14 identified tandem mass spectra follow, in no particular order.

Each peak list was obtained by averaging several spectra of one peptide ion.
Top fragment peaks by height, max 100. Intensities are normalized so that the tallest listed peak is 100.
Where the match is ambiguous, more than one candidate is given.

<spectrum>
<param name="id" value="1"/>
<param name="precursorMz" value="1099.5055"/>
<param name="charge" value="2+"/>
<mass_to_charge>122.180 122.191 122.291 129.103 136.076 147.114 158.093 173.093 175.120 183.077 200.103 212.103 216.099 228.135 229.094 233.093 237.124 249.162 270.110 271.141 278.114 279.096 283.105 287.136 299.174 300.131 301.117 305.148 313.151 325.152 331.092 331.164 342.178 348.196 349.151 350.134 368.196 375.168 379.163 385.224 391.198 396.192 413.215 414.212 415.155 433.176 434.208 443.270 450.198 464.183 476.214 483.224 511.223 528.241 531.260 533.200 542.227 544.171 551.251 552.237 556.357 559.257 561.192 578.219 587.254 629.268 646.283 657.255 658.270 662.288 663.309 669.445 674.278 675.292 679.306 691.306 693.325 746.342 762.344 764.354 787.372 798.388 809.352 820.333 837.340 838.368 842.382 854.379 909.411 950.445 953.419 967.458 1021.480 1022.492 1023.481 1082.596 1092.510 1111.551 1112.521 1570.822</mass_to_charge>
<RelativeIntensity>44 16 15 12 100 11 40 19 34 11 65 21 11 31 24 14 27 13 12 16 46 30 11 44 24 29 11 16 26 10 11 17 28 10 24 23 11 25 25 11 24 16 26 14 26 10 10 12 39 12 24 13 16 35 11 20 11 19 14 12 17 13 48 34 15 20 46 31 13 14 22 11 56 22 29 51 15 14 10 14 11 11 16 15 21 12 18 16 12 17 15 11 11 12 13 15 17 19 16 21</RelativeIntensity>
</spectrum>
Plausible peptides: {"YDANNIYLAAQYTQTYNAT": "99%"}
Identified fragments:
136.076 → immonium Y
173.093 → y2-18
271.141 → internal AAQ
279.096 → b2
287.136 → y3-18
300.131 → internal ANN
301.117 → internal DAN
305.148 → y3
313.151 → internal TQT-18
331.164 → internal TQT
342.178 → internal NNI
348.196 → internal YLA
349.151 → internal YNA
350.134 → b3
379.163 → internal TYN
391.198 → internal NIY
413.215 → internal ANNI
414.212 → internal ANNI iso1
415.155 → internal DANN
434.208 → internal AAQY
450.198 → y4-18
464.183 → b4
551.251 → y5-18
552.237 → y5-17
561.192 → b5-17
578.219 → b5
663.309 → a6
674.278 → b6-17
675.292 → b6-17 iso1
679.306 → y6-18
691.306 → b6
798.388 → y7
837.340 → b7-17
854.379 → b7
950.445 → b8-17
967.458 → b8
1021.480 → b9-17
1022.492 → b9-17 iso1
1023.481 → b9-17 iso2
1092.510 → b10-17

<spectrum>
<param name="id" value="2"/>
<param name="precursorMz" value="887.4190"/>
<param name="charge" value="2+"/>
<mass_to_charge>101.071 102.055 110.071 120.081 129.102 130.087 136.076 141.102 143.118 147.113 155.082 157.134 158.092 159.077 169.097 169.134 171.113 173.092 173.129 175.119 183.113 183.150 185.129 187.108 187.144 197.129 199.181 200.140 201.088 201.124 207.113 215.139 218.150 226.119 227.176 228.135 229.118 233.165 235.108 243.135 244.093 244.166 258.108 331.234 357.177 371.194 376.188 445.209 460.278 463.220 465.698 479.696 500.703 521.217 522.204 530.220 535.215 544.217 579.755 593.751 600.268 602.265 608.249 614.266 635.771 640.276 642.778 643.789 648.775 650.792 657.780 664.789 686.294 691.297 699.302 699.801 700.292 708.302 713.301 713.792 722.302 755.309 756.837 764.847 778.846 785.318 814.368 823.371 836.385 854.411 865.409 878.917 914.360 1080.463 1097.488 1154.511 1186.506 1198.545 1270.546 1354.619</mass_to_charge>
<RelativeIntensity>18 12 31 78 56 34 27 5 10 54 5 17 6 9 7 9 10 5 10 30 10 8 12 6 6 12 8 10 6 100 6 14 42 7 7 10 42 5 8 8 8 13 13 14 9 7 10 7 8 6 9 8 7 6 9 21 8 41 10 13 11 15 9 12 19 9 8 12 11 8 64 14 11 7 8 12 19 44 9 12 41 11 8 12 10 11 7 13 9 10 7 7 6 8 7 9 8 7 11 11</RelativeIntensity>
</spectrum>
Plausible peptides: {"DIFSLTNEEVQELAK, carrying a potassium ion in place of a proton (+37.956 Da) at an undetermined site": "99%"}
Identified fragments:
101.071 → immonium Q
102.055 → immonium E
120.081 → immonium F
129.102 → y1-18
130.087 → y1-17
147.113 → y1
200.140 → y2-18
201.124 → a2
218.150 → y2
229.118 → b2
331.234 → y3
357.177 → internal VQE
371.194 → internal QEL
376.188 → b3
445.209 → b4-18
460.278 → y4
463.220 → b4
764.847 → y13-17^2+
836.385 → y7-18
854.411 → y7
878.917 → precursor-17^2+
1080.463 → y9-17
1097.488 → y9
1186.506 → b10
1198.545 → y10

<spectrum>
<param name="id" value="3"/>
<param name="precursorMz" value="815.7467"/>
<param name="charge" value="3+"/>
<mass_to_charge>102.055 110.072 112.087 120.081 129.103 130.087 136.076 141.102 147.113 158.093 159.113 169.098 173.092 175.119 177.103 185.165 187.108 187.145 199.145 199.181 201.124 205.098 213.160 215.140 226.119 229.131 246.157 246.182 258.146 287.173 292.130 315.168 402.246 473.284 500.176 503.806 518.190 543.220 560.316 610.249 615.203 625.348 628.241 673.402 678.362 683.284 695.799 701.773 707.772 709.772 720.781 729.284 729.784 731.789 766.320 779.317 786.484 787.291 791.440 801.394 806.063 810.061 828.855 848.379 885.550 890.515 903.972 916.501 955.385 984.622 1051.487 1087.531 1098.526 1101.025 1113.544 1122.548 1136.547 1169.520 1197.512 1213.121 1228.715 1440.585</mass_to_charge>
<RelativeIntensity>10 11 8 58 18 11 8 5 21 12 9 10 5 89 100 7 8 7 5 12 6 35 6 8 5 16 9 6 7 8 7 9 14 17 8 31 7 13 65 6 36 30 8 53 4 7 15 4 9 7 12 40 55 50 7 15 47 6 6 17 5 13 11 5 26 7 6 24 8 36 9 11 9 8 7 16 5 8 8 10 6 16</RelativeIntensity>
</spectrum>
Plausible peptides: {"GFSGEDAT[+43.0058]PALEGADVVLISAGVAR": "90%"}
Identified fragments:
102.055 → immonium E
112.087 → immonium R-17
120.081 → immonium F
141.102 → internal PA-28
158.093 → y1-17
169.098 → internal PA
175.119 → y1
177.103 → a2
185.165 → internal VL-28
199.145 → internal VV
201.124 → internal IS
205.098 → b2
213.160 → internal VL
229.131 → y2-17
246.157 → y2
292.130 → b3
315.168 → internal SAGV
402.246 → y4
473.284 → y5
560.316 → y6
673.402 → y7
786.484 → y8
885.550 → y9
984.622 → y10

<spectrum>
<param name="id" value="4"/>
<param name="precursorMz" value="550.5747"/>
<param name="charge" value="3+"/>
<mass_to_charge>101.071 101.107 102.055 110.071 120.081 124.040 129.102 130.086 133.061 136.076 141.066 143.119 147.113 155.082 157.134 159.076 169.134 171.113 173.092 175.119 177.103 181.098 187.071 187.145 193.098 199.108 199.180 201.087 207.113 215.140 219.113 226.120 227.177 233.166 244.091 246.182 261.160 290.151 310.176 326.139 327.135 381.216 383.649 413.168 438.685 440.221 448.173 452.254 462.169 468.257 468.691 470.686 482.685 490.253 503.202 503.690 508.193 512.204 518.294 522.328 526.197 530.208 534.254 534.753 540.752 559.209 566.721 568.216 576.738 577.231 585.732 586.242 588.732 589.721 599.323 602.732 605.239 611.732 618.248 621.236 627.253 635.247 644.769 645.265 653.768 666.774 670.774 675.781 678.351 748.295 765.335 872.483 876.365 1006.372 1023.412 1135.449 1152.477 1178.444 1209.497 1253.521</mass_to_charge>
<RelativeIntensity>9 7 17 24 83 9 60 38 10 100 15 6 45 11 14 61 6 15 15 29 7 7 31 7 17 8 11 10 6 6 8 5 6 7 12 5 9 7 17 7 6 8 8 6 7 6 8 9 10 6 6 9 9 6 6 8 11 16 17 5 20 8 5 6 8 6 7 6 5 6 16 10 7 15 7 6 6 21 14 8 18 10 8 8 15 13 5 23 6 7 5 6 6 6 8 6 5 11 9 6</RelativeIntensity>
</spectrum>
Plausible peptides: {"DALPTEEEQFAAYK with a potassium ion in place of a proton (+37.956 Da) (unlocalised)": "99%"}
Identified fragments:
101.071 → immonium Q
101.107 → immonium K
102.055 → immonium E
120.081 → immonium F
129.102 → y1-18
130.086 → y1-17
136.076 → immonium Y
147.113 → y1
159.076 → a2
171.113 → internal PT-28
181.098 → internal PT-18
187.071 → b2
199.108 → internal PT
219.113 → internal FA
290.151 → internal FAA
310.176 → y2
381.216 → y3
438.685 → y7-18^2+
452.254 → y4
503.202 → y8-18^2+
503.690 → y8-17^2+
512.204 → y8^2+
568.216 → y9-17^2+
576.738 → y9^2+
577.231 → y9^2+ iso1
599.323 → y5
618.248 → y10-18^2+
627.253 → y10^2+
666.774 → y11-18^2+
675.781 → y11^2+
876.365 → y7-18
1006.372 → y8-17
1023.412 → y8
1135.449 → y9-17
1152.477 → y9
1253.521 → y10

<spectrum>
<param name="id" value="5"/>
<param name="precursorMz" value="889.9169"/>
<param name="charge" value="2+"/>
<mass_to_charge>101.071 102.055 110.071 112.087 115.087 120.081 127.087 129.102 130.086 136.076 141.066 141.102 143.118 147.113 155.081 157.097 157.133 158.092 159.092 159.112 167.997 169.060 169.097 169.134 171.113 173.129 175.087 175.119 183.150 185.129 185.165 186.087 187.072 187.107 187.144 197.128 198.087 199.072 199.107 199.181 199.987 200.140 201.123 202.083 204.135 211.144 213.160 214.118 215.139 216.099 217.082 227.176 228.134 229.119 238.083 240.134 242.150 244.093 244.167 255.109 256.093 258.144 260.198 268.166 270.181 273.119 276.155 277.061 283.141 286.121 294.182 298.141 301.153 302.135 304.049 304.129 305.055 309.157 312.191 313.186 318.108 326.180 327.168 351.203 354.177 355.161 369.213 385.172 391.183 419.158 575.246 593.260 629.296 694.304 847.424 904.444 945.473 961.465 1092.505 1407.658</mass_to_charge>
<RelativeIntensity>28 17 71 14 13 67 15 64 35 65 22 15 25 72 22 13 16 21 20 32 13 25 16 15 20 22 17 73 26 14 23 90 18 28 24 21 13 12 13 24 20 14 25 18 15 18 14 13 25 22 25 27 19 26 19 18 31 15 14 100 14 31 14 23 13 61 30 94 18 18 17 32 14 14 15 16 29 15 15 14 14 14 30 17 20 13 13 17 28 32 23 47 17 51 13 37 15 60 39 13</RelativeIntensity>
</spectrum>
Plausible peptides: {"ANSVDTVMGPLTW[+15.9949]DEK": "99%"}
Identified fragments:
102.055 → immonium E
129.102 → y1-18
130.086 → y1-17
147.113 → y1
158.092 → a2
159.092 → immonium W
169.060 → b2-17
186.087 → b2
255.109 → b3-18
256.093 → b3-17
258.144 → y2-18
268.166 → internal GPL
273.119 → b3
276.155 → y2
283.141 → internal NSV-18
286.121 → internal MGP
294.182 → internal PLT-18
301.153 → internal NSV
302.135 → internal SVD
312.191 → internal PLT
354.177 → b4-18
355.161 → b4-17
369.213 → internal GPLT
391.183 → y3
419.158 → internal TW[+15.9949]D
575.246 → y4-18
593.260 → y4
629.296 → internal PLTW[+15.9949]D
694.304 → y5
904.444 → y7
961.465 → y8
1092.505 → y9
1407.658 → y12

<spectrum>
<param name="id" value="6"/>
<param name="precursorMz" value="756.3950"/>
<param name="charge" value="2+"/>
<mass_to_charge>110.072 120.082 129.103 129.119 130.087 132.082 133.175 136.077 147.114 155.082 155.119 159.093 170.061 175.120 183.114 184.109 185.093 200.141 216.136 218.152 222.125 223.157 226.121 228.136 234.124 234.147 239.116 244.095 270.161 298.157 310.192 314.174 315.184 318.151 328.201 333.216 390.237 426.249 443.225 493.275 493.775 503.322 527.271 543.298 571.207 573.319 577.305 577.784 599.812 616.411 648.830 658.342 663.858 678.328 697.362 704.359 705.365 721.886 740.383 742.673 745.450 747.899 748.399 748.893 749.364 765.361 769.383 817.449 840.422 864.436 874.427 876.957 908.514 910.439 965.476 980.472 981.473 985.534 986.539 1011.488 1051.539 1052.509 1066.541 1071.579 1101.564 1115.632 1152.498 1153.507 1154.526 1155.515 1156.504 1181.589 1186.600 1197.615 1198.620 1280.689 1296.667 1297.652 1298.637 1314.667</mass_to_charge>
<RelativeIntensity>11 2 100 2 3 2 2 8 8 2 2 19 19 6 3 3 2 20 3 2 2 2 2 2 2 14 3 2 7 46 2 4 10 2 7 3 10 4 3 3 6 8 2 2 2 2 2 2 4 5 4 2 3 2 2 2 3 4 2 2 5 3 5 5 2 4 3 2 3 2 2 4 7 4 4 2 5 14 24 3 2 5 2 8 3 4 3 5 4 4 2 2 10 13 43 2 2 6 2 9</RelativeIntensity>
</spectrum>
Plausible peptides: {"WKPDPALMFHAAK": "99%"}
Identified fragments:
110.072 → immonium H
120.082 → immonium F
129.103 → y1-18
130.087 → y1-17
147.114 → y1
159.093 → immonium W
200.141 → y2-18
218.152 → y2
298.157 → b2-17
315.184 → b2
426.249 → y4
493.275 → y9^2+
527.271 → b4
573.319 → y5
678.328 → b6-17
697.362 → internal PALMFH
704.359 → y6
747.899 → precursor-17^2+
748.399 → precursor-17^2+ iso1
748.893 → precursor-17^2+ iso2
817.449 → y7
985.534 → y9
1197.615 → y11

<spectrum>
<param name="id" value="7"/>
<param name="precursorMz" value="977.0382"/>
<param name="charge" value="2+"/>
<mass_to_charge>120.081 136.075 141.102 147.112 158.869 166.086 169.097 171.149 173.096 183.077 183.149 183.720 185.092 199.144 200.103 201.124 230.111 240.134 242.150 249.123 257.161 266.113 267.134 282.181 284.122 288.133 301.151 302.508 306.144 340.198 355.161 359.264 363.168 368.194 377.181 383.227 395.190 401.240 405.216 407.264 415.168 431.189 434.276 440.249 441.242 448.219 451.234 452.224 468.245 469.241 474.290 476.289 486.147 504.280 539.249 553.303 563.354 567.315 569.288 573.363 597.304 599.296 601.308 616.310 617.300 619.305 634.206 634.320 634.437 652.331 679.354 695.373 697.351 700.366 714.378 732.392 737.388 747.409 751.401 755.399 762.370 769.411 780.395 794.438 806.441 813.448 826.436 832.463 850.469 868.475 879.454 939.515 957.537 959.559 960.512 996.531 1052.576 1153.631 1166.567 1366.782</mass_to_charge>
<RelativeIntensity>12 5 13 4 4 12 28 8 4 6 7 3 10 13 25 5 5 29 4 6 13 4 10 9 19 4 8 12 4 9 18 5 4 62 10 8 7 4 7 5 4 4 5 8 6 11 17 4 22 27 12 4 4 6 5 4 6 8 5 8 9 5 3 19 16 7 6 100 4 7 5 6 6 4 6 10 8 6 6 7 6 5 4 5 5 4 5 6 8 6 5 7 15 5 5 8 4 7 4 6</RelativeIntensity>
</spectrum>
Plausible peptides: {"VVTTPADALQPLIPAAQTF": "99%"}
Identified fragments:
120.081 → immonium F
166.086 → y1
171.149 → a2
199.144 → b2
240.134 → internal PAA
249.123 → y2-18
267.134 → y2
282.181 → b3-18
284.122 → internal PAD
301.151 → internal AQT
355.161 → internal PADA
368.194 → internal PAAQ
377.181 → y3-18
383.227 → b4-18
395.190 → y3
401.240 → b4
448.219 → y4-18
468.245 → internal PADAL
469.241 → internal PAAQT
563.354 → internal PLIPAA
616.310 → y6-18
617.300 → y6-17
634.320 → y6
737.388 → b8-18
747.409 → y7
755.399 → b8
850.469 → b9-18
868.475 → b9
939.515 → y9-18
957.537 → y9
996.531 → b10

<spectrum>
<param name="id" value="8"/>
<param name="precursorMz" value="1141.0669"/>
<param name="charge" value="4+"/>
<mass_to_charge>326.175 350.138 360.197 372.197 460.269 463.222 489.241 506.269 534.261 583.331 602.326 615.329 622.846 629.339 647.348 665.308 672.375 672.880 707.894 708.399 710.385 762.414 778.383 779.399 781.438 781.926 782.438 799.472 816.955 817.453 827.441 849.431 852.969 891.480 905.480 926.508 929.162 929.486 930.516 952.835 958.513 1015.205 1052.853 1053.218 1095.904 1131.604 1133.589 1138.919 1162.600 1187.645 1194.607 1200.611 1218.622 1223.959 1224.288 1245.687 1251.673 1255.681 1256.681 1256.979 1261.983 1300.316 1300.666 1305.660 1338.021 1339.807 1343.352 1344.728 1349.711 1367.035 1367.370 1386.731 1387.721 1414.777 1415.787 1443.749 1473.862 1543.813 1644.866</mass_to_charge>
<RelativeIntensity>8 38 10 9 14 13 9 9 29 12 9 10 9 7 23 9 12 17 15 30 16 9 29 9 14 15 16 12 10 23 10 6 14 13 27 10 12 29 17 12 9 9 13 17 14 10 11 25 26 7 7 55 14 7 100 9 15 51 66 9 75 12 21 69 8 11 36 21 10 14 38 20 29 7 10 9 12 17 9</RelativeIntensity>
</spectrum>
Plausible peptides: {"YADLALMIANAEENWAAPDEAERAFAVLFNVLGIEAPDRER": "90%"}
Identified fragments:
350.138 → b3
372.197 → y6^2+
460.269 → y3
463.222 → b4
506.269 → a5
534.261 → b5
629.339 → b6-18
647.348 → b6
778.383 → b7
779.399 → b7 iso1
891.480 → b8
905.480 → y24^3+
929.162 → y25^3+
929.486 → y25^3+ iso1
952.835 → y26^3+
1095.904 → y29^3+
1138.919 → y30^3+
1162.600 → y31^3+
1200.611 → y32^3+
1224.288 → y33^3+
1251.673 → y22^2+
1261.983 → y34^3+
1300.666 → y23-17^2+
1305.660 → y35^3+
1343.352 → y36^3+
1367.035 → y37^3+
1367.370 → y37^3+ iso1

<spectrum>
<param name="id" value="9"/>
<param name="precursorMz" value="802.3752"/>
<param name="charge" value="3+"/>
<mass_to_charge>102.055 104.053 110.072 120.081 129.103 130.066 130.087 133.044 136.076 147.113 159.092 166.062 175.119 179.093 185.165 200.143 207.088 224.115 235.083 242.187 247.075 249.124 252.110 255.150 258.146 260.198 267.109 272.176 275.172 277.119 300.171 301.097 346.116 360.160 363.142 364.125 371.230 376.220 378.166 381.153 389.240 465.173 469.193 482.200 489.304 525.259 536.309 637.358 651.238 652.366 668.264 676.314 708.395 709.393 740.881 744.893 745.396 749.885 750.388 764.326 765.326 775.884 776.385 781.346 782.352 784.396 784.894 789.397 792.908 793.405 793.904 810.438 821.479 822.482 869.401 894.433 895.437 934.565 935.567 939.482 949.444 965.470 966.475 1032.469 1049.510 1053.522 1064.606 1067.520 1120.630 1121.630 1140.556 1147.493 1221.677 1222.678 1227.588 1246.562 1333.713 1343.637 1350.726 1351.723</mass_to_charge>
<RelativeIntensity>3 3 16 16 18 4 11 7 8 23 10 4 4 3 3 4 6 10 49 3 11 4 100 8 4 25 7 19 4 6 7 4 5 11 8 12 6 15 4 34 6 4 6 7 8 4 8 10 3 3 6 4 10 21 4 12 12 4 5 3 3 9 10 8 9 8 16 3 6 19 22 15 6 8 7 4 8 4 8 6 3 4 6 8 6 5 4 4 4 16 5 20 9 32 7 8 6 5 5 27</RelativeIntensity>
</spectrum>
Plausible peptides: {"WLSTGMLC[+57.0215]ASASSNETGYLTQK": "99%"}
Identified fragments:
102.055 → immonium E
104.053 → immonium M
129.103 → y1-18
130.087 → y1-17
133.044 → immonium C(cam)
136.076 → immonium Y
147.113 → y1
159.092 → immonium W
258.146 → y2-17
272.176 → a2
275.172 → y2
300.171 → b2
376.220 → y3
489.304 → y4
652.366 → y5
676.314 → b6
709.393 → y6
789.397 → b7
793.405 → y7-17
810.438 → y7
939.482 → y8
1053.522 → y9
1140.556 → y10
1227.588 → y11

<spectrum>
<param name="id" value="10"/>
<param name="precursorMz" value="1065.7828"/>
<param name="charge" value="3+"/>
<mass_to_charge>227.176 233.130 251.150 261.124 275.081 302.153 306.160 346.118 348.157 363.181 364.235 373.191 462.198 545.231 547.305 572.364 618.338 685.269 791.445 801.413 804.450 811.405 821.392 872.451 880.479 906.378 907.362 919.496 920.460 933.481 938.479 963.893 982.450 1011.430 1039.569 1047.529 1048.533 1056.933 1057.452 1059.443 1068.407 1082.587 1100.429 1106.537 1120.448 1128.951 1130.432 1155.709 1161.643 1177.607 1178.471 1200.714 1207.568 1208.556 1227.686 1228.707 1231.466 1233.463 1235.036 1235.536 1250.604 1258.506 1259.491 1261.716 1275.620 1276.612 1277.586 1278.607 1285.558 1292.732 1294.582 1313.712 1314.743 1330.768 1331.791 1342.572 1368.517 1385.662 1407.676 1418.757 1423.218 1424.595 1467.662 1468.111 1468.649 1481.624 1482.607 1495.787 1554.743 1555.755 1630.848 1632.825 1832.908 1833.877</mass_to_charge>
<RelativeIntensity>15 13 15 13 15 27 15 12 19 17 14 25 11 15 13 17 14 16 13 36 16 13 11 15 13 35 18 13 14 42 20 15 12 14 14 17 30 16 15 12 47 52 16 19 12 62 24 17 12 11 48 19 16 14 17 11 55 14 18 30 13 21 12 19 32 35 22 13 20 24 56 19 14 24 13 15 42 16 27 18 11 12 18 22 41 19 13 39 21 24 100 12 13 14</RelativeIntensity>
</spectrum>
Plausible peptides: {"YPSYN[+0.9840]TIVGSGEN[+0.9840]GC[+57.0215]ILHYTENEC[+57.0215]EMR": "99%"}
Identified fragments:
233.130 → a2
261.124 → b2
306.160 → y2
348.157 → b3
364.235 → internal ILH
906.378 → y14^2+
963.893 → y15^2+
1011.430 → y26^3+
1056.933 → y17^2+
1057.452 → y17^2+ iso1
1068.407 → y8
1100.429 → y18^2+
1120.448 → y19-17^2+
1128.951 → y19^2+
1178.471 → y20^2+
1231.466 → y9
1235.036 → y21^2+
1235.536 → y21^2+ iso1
1285.558 → y22^2+
1368.517 → y10
1424.595 → y24^2+
1468.111 → y25^2+
1481.624 → y11
1482.607 → y11 iso1

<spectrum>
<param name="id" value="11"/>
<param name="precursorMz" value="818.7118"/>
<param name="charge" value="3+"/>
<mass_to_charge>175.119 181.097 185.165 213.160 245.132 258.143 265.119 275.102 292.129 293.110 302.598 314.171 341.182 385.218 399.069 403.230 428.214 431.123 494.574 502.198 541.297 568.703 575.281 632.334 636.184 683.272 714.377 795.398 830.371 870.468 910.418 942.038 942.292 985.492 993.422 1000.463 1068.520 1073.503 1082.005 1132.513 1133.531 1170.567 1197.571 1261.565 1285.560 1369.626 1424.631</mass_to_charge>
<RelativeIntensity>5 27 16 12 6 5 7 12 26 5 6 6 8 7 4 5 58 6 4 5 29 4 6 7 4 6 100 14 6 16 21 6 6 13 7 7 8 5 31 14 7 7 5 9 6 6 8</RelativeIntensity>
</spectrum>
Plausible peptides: {"YQYTENRVDDFIDYTQQQK": "90%"}
Identified fragments:
258.143 → y2-17
275.102 → b2-17
292.129 → b2
385.218 → y3-18
403.230 → y3
632.334 → y5
795.398 → y6
830.371 → b13^2+
910.418 → y7
1000.463 → y16^2+
1073.503 → y17-17^2+
1082.005 → y17^2+
1170.567 → y9

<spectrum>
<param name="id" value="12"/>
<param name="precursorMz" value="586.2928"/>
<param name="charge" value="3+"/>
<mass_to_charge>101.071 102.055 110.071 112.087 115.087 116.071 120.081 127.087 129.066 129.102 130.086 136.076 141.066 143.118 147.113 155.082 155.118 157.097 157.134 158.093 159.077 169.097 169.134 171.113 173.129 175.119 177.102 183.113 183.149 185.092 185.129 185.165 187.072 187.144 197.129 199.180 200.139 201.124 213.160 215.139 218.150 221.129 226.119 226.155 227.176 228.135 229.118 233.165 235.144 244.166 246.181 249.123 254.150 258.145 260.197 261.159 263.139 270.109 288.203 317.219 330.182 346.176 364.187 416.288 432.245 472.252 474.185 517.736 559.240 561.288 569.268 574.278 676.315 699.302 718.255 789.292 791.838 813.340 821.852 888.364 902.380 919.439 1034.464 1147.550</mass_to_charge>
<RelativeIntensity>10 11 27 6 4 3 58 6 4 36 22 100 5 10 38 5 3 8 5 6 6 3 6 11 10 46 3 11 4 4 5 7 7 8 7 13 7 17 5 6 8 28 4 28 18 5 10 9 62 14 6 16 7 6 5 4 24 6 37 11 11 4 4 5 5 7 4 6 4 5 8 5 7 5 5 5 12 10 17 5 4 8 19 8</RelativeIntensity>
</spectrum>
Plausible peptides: {"VYVTFLN[+0.9840]DKDEDAVK": "98%"}
Identified fragments:
102.055 → immonium E
120.081 → immonium F
129.102 → y1-18
130.086 → y1-17
136.076 → immonium Y
147.113 → y1
235.144 → a2
246.181 → y2
263.139 → b2
317.219 → y3
346.176 → internal YVT-18
364.187 → internal YVT
432.245 → y4
474.185 → internal N[+0.9840]DKD
517.736 → y9^2+
561.288 → y5
574.278 → y10^2+
676.315 → y6
919.439 → y8
1034.464 → y9
1147.550 → y10

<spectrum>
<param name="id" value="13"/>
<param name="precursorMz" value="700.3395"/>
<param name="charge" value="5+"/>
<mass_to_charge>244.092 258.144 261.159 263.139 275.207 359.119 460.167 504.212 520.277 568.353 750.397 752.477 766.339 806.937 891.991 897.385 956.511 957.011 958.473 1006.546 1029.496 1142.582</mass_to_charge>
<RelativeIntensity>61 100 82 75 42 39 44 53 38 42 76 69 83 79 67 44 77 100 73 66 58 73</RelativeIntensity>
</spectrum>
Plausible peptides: {"VYSGLMDMMTDNEVEAVIGHEMGHVALGHVKK": "90%"}
Identified fragments:
244.092 → internal NE
258.144 → internal SGL
263.139 → b2
275.207 → y2
359.119 → internal DNE
460.167 → internal TDNE
520.277 → b5
568.353 → y5
750.397 → y14^2+
752.477 → y7
766.339 → b7
806.937 → y15^2+
891.991 → y17^2+
897.385 → b8
956.511 → y18^2+
957.011 → y18^2+ iso1

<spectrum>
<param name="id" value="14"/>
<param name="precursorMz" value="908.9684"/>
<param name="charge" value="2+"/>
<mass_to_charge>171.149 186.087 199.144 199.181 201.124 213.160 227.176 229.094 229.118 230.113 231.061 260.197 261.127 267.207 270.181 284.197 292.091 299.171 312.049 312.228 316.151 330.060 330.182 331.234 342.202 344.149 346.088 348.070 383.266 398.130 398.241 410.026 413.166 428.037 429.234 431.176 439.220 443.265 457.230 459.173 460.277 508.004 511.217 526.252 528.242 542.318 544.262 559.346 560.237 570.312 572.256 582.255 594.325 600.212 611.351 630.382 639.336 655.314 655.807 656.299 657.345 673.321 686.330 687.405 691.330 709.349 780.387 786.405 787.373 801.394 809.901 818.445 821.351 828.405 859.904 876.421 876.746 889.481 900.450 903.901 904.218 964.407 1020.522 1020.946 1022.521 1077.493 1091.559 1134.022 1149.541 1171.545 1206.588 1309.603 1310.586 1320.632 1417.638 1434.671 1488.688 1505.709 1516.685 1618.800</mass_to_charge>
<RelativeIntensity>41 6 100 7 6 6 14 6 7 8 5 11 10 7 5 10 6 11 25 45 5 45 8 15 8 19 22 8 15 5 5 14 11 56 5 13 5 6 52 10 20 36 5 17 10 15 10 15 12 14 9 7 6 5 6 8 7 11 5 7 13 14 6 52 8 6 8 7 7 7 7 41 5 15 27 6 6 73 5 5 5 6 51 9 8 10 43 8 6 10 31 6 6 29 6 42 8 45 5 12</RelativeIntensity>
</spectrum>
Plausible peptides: {"VVIANNDAMAMGAVEALK": "99%"}
Identified fragments:
171.149 → a2
186.087 → internal AN
199.144 → b2
201.124 → internal VE-28
213.160 → internal VI
229.094 → internal NN
229.118 → internal VE
260.197 → y2
284.197 → internal VIA
299.171 → internal IAN
312.228 → b3
331.234 → y3
383.266 → b4
398.241 → internal VIAN
460.277 → y4
542.318 → y5-17
559.346 → y5
594.325 → b6-17
611.351 → b6
630.382 → y6
687.405 → y7
709.349 → b7-17
780.387 → b8-17
809.901 → y16^2+
818.445 → y8
889.481 → y9
900.450 → precursor-17^2+
1020.522 → y10
1091.559 → y11
1206.588 → y12
1320.632 → y13
1417.638 → y14-17
1434.671 → y14
1488.688 → y15-17
1505.709 → y15
1618.800 → y16

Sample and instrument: The sample comes from Escherichia coli. The technique used to fragment the peptides was HCD.